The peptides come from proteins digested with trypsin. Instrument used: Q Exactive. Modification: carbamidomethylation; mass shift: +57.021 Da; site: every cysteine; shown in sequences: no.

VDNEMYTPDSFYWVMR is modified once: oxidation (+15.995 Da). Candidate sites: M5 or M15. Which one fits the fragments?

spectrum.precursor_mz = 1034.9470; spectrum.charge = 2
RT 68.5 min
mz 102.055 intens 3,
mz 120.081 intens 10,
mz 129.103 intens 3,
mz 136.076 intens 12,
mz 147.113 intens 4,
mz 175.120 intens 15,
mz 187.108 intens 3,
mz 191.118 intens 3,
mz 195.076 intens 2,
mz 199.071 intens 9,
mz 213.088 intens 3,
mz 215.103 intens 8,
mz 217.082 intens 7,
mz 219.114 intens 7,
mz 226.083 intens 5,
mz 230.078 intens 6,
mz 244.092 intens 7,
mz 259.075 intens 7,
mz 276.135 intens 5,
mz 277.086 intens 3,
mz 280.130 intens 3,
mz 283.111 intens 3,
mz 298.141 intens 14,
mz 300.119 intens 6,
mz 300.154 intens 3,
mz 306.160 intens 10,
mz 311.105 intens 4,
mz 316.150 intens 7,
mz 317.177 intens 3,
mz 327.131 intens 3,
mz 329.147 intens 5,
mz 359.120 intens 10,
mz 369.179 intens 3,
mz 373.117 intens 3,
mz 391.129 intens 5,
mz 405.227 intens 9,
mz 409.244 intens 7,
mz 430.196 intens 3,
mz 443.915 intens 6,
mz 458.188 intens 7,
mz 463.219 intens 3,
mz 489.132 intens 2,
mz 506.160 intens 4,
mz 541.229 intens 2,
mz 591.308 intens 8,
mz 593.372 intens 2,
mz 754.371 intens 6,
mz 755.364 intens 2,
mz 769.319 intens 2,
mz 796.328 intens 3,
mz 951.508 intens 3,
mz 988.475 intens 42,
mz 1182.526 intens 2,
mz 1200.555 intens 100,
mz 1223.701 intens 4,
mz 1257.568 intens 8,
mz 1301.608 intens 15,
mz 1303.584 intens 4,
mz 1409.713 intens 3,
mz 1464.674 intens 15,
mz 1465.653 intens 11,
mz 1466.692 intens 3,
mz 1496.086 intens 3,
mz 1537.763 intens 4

Compatible with y7 at 988.475, y9 at 1200.555 and y10 at 1301.608: M5. Not compatible: M15. Modification site M5, peptide VDNEM[Oxidation]YTPDSFYWVMR.

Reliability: 99%
Ions assigned:
imm. E	102.055
imm. F	120.081
imm. Y	136.076
y1	175.120
a2	187.108
int. PD	213.088
b2	215.103
int. NE-H2O	226.083
int. DN	230.078
int. NE	244.092
int. EM[Oxidation]-H2O	259.075
int. EM[Oxidation]	277.086
int. M[Oxidation]Y-CO	283.111
int. PDS	300.119
y2	306.160
int. M[Oxidation]Y	311.105
b3	329.147
int. DNE	359.120
int. NEM[Oxidation]-H2O	373.117
int. NEM[Oxidation]	391.129
y3	405.227
a4	430.196
b4	458.188
int. DNEM[Oxidation]	506.160
b5-CH4SO	541.229
y4	591.308
y5	754.371
int. PDSFYW	796.328
y7	988.475
y9	1200.555
y10	1301.608
y11	1464.674